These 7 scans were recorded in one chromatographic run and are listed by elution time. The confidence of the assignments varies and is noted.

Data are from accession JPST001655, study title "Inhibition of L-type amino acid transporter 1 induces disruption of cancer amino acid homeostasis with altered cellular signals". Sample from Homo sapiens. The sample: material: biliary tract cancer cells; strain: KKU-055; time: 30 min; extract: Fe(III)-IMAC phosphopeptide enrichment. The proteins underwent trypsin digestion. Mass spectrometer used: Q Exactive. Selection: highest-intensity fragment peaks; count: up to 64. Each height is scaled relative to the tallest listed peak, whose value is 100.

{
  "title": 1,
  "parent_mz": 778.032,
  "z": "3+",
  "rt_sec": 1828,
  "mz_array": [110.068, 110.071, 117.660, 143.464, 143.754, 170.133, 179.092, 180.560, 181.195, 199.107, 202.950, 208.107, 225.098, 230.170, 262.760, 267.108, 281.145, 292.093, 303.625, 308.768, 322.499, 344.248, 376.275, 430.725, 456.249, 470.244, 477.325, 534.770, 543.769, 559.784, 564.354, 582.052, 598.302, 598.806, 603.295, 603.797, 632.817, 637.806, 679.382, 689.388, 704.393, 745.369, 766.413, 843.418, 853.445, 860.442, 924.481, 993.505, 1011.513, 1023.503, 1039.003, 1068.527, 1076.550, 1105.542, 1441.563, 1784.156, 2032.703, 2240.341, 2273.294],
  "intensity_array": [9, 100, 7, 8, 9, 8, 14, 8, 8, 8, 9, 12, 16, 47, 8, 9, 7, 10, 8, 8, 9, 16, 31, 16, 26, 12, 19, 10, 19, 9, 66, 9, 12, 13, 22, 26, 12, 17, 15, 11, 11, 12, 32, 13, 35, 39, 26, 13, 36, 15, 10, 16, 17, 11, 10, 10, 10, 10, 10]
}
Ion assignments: {"y(1)": 376.275, "y(2)": 477.325, "y(3)": 564.354, "y(4)": 679.382, "y(5)": 766.413, "y(6)": 853.445, "y(7)": 924.481, "y(8)": 1011.513, "b(5)": 704.393, "y(8)-H2O": 993.505, "b(7)-H3PO4": 860.442, "b(7)-H3PO4++": 430.725, "b(9)-H3PO4++": 543.769, "parent-H3PO4+++": 745.369, "int HS": 225.098, "int EH": 267.108, "imm. H": 110.071, "intact tag": 230.170}
Rank 1: [TMT6plex]-RGSSSSS[Phospho]PEHSASSDSTK[TMT6plex]
Match confidence: 85%
Next best: [TMT6plex]-RGSSSS[Phospho]SPEHSASSDSTK[TMT6plex] [10%]
Too few site-determining ions to place the modification firmly.
PTMs: a TMT 6/10/11-plex tag on the N-terminus, phosphorylation on S7 and a TMT 6/10/11-plex tag on K18; Bonds covered: 9 of 17; Observed mass: 2331.074 Da

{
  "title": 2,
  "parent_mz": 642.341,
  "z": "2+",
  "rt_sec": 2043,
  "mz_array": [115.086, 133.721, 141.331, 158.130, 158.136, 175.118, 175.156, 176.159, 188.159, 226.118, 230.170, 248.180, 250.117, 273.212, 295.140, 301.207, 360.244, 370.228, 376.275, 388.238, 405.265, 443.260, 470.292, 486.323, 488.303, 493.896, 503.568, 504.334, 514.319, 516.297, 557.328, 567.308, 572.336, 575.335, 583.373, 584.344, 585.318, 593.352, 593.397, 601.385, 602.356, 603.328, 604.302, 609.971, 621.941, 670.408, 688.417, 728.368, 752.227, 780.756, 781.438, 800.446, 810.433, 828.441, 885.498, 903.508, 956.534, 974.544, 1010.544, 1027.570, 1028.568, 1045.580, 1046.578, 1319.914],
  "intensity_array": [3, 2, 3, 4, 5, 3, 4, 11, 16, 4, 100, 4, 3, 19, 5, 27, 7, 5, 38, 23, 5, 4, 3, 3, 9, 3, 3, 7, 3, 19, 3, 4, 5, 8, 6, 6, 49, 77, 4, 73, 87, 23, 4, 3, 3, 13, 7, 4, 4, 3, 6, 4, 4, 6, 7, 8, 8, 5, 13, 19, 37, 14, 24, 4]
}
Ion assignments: {"y(1)": 376.275, "y(2)": 504.334, "y(3)": 601.385, "b(1)": 301.207, "b(2)": 388.238, "b(3)": 516.297, "y(2)-H2O": 486.323, "y(3)-H2O": 583.373, "y(4)-H3PO4": 670.408, "y(6)-H3PO4": 885.498, "b(2)-H2O": 370.228, "b(4)-H3PO4": 585.318, "b(6)-H3PO4": 810.433, "a(1)": 273.212, "a(2)": 360.244, "a(3)": 488.303, "parent-H3PO4++": 593.352, "int PQ": 226.118, "intact tag": 230.170}
Rank 1: [TMT6plex]-ASQS[Phospho]PQK[TMT6plex]
Match confidence: 99%
PTMs: a TMT 6/10/11-plex tag on the N-terminus, phosphorylation on S4 and a TMT 6/10/11-plex tag on K7; Bonds covered: 6 of 6; Observed mass: 1282.667 Da

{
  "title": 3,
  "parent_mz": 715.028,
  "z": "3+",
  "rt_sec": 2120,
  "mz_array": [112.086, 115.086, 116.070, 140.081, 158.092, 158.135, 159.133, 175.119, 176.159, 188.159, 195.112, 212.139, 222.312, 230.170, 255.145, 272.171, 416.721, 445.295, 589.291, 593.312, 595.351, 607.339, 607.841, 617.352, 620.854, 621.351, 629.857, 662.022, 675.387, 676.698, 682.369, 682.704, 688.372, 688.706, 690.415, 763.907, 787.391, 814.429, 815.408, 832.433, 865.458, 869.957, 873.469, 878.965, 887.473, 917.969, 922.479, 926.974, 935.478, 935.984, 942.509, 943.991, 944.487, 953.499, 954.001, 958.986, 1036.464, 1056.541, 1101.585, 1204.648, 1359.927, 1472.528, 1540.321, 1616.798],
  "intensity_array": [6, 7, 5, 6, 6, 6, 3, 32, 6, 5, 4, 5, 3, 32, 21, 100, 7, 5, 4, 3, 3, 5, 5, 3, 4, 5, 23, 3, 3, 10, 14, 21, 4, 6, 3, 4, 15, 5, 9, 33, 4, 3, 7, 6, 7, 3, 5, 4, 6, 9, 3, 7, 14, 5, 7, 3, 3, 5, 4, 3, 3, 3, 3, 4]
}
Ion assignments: {"y(1)": 175.119, "y(2)": 272.171, "y(5)": 589.291, "y(7)": 787.391, "b(5)": 832.433, "b(5)++": 416.721, "b(6)++": 595.351, "y(1)-NH3": 158.092, "y(2)-NH3": 255.145, "y(9)-H3PO4++": 607.339, "b(5)-H2O": 814.429, "b(5)-NH3": 815.408, "b(7)-H3PO4++": 629.857, "b(12)-H3PO4++": 887.473, "parent-H3PO4+++": 682.369, "imm. R-NH3": 112.086, "intact tag": 230.170, "y(9)-H3PO4++ M+1": 607.841, "parent-H3PO4+++ M+1": 682.704}
Rank 1: [TMT6plex]-TRETDK[TMT6plex]S[Phospho]PTSTEPR
Match confidence: 90%
PTMs: a TMT 6/10/11-plex tag on the N-terminus, a TMT 6/10/11-plex tag on K6 and phosphorylation on S7; Bonds covered: 6 of 13; Observed mass: 2142.062 Da

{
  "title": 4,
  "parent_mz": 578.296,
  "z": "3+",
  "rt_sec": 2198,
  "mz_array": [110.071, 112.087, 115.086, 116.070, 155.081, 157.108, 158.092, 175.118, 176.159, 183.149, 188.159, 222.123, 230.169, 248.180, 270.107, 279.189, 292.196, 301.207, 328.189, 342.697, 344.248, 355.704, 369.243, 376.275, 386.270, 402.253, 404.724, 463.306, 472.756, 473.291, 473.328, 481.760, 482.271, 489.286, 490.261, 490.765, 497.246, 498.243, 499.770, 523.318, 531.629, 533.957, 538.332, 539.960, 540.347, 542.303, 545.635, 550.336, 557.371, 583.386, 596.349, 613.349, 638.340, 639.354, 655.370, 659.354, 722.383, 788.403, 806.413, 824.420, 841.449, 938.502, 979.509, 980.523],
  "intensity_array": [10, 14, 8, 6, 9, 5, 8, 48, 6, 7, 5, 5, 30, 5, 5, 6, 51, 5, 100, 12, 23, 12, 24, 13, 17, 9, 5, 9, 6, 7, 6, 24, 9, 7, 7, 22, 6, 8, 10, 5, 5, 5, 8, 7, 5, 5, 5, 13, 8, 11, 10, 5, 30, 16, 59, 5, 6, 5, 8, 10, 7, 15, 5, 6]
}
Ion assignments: {"y(1)": 175.118, "b(1)": 386.270, "b(3)": 540.347, "b(4)": 655.370, "b(4)++": 328.189, "y(1)-H2O": 157.108, "y(1)-NH3": 158.092, "y(4)-NH3": 542.303, "y(5)-NH3": 639.354, "y(9)-H3PO4": 980.523, "y(9)-H3PO4++": 490.765, "b(3)-NH3": 523.318, "b(4)-NH3": 638.340, "b(8)-H3PO4": 979.509, "b(8)-H3PO4++": 490.261, "parent-H3PO4+++": 545.635, "int PG": 155.081, "int PGD": 270.107, "int PLRD": 482.271, "imm. R-NH3": 112.087, "intact tag": 230.169}
Rank 1: [TMT6plex]-RPGDPGST[Phospho]PLRDR
Match confidence: 70%
Next best: [TMT6plex]-RPGDPGS[Phospho]TPLRDR [25%]
Too few site-determining ions to place the modification firmly.
Observed mass: 1731.866 Da

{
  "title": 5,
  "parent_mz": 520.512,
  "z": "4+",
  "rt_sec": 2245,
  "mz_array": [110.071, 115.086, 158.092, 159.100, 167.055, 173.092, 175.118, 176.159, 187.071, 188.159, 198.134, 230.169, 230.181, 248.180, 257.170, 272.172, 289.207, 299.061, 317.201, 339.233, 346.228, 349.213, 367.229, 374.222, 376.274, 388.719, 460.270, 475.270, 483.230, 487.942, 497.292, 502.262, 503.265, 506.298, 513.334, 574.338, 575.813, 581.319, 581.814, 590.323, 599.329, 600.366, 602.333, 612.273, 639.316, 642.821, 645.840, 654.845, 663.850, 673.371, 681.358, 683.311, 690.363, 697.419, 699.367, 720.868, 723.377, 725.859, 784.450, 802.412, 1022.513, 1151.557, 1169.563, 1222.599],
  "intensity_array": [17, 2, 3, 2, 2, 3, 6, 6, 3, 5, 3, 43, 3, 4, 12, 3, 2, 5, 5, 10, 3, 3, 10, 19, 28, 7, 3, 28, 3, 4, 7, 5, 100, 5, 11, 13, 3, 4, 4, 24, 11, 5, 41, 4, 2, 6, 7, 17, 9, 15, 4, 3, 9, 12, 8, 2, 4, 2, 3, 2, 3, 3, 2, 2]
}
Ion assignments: {"y(1)": 376.274, "y(2)": 513.334, "y(2)++": 257.170, "y(3)": 600.366, "y(4)": 697.419, "y(4)++": 349.213, "y(9)++": 639.316, "b(1)": 317.201, "b(2)": 374.222, "b(3)": 503.265, "b(4)": 602.333, "b(5)": 673.371, "b(6)": 802.412, "y(7)-H3PO4++": 497.292, "y(9)-H3PO4++": 590.323, "y(10)-H3PO4++": 654.845, "y(11)-H3PO4++": 690.363, "b(11)-H3PO4++": 642.821, "a(1)": 289.207, "a(2)": 346.228, "a(3)": 475.270, "a(4)": 574.338, "int GE": 187.071, "imm. H": 110.071, "intact tag": 230.169}
Rank 1: [TMT6plex]-SGEVAEGEARS[Phospho]PSHK[TMT6plex]
Match confidence: 99%
PTMs: a TMT 6/10/11-plex tag on the N-terminus, phosphorylation on S11 and a TMT 6/10/11-plex tag on K15; Bonds covered: 10 of 14; Observed mass: 2078.019 Da

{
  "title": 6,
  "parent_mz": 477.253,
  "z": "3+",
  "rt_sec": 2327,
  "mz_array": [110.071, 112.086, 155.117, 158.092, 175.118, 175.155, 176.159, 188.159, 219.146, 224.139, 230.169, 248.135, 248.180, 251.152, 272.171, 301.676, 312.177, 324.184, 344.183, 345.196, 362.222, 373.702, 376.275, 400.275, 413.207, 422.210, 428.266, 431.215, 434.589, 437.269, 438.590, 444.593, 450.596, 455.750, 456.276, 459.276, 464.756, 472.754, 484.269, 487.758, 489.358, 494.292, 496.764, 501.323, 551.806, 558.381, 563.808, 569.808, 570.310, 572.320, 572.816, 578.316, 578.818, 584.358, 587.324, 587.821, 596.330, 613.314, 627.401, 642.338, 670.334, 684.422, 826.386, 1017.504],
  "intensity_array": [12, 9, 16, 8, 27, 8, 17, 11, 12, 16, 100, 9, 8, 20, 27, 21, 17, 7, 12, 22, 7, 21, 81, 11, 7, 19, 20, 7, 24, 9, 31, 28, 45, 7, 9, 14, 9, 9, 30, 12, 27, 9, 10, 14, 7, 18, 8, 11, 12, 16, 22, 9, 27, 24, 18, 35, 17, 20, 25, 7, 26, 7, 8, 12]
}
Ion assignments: {"y(1)": 376.275, "y(2)": 489.358, "b(1)": 345.196, "b(2)++": 251.152, "b(4)++": 344.183, "y(3)-H3PO4": 558.381, "y(7)-H3PO4++": 494.292, "b(2)-NH3": 484.269, "b(3)-NH3": 613.314, "b(4)-NH3": 670.334, "b(6)-H3PO4++": 422.210, "parent-H3PO4+++": 444.593, "imm. R-NH3": 112.086, "intact tag": 230.169}
Rank 1: [TMT6plex]-DREGSS[Phospho]LK[TMT6plex]
Match confidence: 85%
Next best: [TMT6plex]-DREGS[Phospho]SLK[TMT6plex] [10%]
Too few site-determining ions to place the modification firmly.
PTMs: a TMT 6/10/11-plex tag on the N-terminus, phosphorylation on S6 and a TMT 6/10/11-plex tag on K8; Bonds covered: 5 of 7; Observed mass: 1428.737 Da

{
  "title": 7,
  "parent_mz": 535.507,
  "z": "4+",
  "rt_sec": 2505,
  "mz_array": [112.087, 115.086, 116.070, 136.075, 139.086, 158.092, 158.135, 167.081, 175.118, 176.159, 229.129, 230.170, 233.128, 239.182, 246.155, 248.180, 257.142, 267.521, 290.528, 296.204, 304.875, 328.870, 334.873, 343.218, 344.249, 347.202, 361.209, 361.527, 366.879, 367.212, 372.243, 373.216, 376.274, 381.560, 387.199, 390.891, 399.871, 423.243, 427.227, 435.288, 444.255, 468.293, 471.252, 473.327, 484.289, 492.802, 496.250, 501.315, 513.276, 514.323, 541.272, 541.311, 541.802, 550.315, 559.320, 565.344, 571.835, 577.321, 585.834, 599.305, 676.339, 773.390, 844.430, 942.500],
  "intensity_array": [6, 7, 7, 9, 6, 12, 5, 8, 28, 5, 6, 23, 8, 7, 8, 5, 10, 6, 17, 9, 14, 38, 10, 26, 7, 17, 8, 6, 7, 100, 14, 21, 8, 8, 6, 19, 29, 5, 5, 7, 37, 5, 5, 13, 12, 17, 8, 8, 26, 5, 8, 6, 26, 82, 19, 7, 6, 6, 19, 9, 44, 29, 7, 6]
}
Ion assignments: {"y(1)": 175.118, "y(2)": 246.155, "y(3)": 347.202, "y(4)": 444.255, "b(3)+++": 267.521, "b(5)+++": 361.527, "b(6)++": 599.305, "b(6)+++": 399.871, "y(1)-NH3": 158.092, "y(2)-NH3": 229.129, "y(4)-NH3": 427.227, "y(5)-H3PO4": 513.276, "y(5)-H3PO4++": 257.142, "y(6)-H3PO4": 676.339, "y(7)-H3PO4": 773.390, "y(7)-H3PO4++": 387.199, "y(8)-H3PO4": 844.430, "b(4)-H3PO4++": 435.288, "b(5)-H3PO4++": 492.802, "b(6)-H3PO4++": 550.315, "b(7)-H3PO4++": 585.834, "imm. R-NH3": 112.087, "imm. Y": 136.075, "intact tag": 230.170}
Rank 1: [TMT6plex]-RK[TMT6plex]GS[Phospho]DDAPYS[Phospho]PTAR
Match confidence: 99%
PTMs: a TMT 6/10/11-plex tag on the N-terminus, a TMT 6/10/11-plex tag on K2, phosphorylation on S4 and phosphorylation on S10; Bonds covered: 7 of 13; Observed mass: 2137.999 Da